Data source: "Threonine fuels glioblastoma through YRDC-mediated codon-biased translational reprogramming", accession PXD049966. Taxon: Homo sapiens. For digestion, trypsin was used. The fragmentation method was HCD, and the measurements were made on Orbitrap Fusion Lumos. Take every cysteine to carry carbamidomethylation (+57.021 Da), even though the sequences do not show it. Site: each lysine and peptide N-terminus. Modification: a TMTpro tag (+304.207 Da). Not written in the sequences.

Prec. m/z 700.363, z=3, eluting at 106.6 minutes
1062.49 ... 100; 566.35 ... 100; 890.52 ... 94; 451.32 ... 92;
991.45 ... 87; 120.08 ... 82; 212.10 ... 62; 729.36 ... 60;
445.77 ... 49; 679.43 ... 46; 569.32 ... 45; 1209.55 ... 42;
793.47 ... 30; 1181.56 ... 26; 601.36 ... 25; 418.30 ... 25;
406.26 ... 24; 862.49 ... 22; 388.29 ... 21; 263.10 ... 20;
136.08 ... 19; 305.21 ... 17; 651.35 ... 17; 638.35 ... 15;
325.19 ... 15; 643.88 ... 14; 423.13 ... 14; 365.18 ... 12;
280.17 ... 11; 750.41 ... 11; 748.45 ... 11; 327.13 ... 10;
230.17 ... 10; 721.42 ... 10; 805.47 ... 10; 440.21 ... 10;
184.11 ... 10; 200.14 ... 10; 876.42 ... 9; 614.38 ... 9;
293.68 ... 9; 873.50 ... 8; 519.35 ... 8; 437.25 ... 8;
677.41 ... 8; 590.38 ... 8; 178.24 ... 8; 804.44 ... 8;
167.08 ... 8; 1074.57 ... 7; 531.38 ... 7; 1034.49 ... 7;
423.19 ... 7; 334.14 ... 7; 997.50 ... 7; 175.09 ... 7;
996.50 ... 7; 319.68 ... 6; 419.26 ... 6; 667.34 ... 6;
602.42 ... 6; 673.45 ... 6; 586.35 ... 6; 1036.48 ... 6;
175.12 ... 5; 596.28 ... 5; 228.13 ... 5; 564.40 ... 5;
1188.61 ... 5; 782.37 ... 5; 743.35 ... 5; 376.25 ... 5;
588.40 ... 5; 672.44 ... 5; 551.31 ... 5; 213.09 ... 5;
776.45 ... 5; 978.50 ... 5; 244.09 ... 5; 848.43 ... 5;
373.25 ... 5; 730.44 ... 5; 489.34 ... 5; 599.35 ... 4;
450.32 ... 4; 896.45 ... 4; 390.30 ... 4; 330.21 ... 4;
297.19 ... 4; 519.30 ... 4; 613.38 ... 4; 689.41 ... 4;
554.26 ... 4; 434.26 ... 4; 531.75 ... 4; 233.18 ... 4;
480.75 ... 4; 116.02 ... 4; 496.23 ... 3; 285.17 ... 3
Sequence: TYCFDAFPNIDK (99%)
PTMs: only the fixed ones | From protein: Alpha/beta hydrolase domain-containing protein 17B (ABHD17B, Q5VST6) | Protein positions: 208-219 | Order not fixed by the main ion series: none
What each peak is:
* 120.08 = immonium F
* 136.08 = immonium Y
* 184.11 = int. PN-CO
* 200.14 = int. NI-CO
* 212.10 = int. PN
* 228.13 = int. NI
* 263.10 = int. FD
* 305.21 = whole tag
* 325.19 = int. PNI
* 334.14 = int. FDA
* 406.26 = b1
* 423.13 = int. CFD
* 437.25 = y5-NH3 2+
* 440.21 = int. PNID
* 445.77 = y5 2+
* 451.32 = y1
* 519.30 = y6 2+
* 551.31 = b2-H2O
* 566.35 = y2
* 569.32 = b2
* 679.43 = y3
* 729.36 = b3
* 776.45 = y4-NH3
* 793.47 = y4
* 848.43 = a4
* 873.50 = y5-NH3
* 876.42 = b4
* 890.52 = y5
* 991.45 = b5
* 1034.49 = a6
* 1062.49 = b6
* 1181.56 = a7
* 1209.55 = b7